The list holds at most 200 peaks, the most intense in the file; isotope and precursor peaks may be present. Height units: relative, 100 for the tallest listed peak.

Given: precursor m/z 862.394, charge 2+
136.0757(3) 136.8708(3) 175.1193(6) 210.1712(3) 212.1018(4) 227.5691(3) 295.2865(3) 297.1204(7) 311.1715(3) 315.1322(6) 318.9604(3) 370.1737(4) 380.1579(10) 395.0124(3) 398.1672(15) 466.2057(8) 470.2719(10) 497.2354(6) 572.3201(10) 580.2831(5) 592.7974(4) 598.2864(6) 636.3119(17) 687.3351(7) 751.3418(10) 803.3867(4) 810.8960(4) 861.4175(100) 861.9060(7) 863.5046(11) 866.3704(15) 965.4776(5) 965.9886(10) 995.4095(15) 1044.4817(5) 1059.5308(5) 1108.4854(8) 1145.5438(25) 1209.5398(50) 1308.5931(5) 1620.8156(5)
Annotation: 175.12 y1 +R, 466.21 y4 +GM(+15.99)S, 636.31 y6 +GI, 751.34 y7 +N(+0.98), 866.37 y8 +D, 995.41 y9 +E, 1108.49 y10 +L, 1209.54 y11 +T, 1308.59 y12 +V, 315.13 b3 +EAN, 1145.54 y11-64, 297.12 b3-18, 398.17 b4-18, 497.24 b5-18, 598.29 b6-18
Interpretation: EANTVTLEDN(+0.98)GIGM(+15.99)SR, 99%
Calculated monoisotopic mass: 1722.7730 Da | Explained intensity: 46% | Backbone bonds with an ion: 10 of 15 | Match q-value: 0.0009 | From protein: Chaperone protein HtpG (htpG, Q9I3C5) | Position in protein: 75-90 | Organism: Pseudomonas aeruginosa | Order not shown by the fragments: E1-N3, G11-I12, G13-S15

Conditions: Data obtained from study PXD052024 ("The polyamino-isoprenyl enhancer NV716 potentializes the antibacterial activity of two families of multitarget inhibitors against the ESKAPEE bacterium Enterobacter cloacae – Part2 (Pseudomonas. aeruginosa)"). The sample under study is from Pseudomonas aeruginosa BWHPSA046. The protease used was trypsin. The peptides were measured on Q Exactive Plus. Fragment peaks have been charge-reduced to 1+ wherever their charge could be determined.